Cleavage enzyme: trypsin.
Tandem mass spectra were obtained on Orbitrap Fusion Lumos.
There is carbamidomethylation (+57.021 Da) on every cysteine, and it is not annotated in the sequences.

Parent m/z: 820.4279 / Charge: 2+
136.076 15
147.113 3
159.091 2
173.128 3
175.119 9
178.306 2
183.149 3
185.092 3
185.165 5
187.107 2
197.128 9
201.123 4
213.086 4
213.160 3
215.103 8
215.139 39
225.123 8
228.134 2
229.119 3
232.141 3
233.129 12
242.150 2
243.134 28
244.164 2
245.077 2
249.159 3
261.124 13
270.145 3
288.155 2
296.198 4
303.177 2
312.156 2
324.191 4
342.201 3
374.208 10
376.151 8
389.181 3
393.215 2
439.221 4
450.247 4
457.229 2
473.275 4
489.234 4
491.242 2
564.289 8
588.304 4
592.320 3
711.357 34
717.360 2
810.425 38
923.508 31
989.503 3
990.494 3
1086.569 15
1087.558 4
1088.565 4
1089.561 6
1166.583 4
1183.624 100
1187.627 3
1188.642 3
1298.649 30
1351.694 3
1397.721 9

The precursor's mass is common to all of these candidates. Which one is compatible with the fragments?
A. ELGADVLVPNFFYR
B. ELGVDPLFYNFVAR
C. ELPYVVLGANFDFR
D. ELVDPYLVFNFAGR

Answer: D (ELVDPYLVFNFAGR). The b and y ion matches total 3 for A, 3 for B, 3 for C and 16 for D.

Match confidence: 0.99
Labelled peaks: 136.076 immonium Y; 175.119 y1; 185.092 DP-28 internal; 185.165 LV-28 internal; 187.107 VD-28 internal; 213.086 DP internal; 213.160 LV internal; 215.103 VD internal; 215.139 a2; 225.123 b2-18; 232.141 y2; 233.129 PY-28 internal; 243.134 b2; 261.124 PY internal; 303.177 y3; 312.156 VDP internal; 324.191 b3-18; 342.201 b3; 374.208 PYL internal; 376.151 DPY internal; 439.221 b4-18; 450.247 y4; 457.229 b4; 473.275 PYLV internal; 489.234 DPYL internal; 564.289 y5; 592.320 y10^2+; 711.357 y6; 810.425 y7; 923.508 y8; 1086.569 y9; 1183.624 y10; 1298.649 y11; 1397.721 y12